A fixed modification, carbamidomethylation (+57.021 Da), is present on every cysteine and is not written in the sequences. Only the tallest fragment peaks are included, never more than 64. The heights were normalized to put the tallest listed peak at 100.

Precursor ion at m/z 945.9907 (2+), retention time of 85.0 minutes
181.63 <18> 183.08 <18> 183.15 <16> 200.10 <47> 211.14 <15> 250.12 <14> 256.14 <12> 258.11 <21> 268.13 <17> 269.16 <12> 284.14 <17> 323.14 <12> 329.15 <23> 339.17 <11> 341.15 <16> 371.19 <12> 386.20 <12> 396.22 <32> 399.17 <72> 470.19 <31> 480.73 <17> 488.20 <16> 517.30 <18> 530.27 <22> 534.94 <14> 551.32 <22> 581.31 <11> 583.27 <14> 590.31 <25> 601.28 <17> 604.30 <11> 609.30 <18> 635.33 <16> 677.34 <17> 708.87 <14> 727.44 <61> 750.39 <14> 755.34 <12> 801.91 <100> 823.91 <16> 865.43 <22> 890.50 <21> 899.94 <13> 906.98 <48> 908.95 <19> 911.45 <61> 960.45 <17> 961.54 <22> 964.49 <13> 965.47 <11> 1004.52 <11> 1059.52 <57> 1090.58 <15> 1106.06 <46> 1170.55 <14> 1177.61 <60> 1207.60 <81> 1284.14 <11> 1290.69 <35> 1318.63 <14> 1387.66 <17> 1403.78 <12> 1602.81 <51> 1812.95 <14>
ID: ETQELLSEAYPILEQK
ID confidence: secure, 99%
Alternative assignments: none
Calculated mass: 1889.9622 Da; Order not shown by the fragments: E1-E4, P11-I12, L13-K16
Peak labels:
727.44 y6
1177.61 y10
1290.69 y11
470.19 b4-H2O
961.54 y8
890.50 y7
517.30 y4
601.28 b5
341.15 b3-H2O
488.20 b4
1090.58 y9
583.27 b5-H2O
371.19 internal-QEL
386.20 y3-H2O
1403.78 y12

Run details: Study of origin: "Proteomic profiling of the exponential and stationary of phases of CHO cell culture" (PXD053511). The biological source of the sample is Cricetulus griseus. Sample details: strain: CHO-K1GS (non-antibody producing); material: cell pellet; medium: CD FortiCHO with 4 mM L-glutamine; treatment: cycloheximide before harvest; dose: 100 µg/ml for 5 min; time: 96 h (exponential phase). Protein cleavage by trypsin. Instrument: Orbitrap Eclipse, HCD.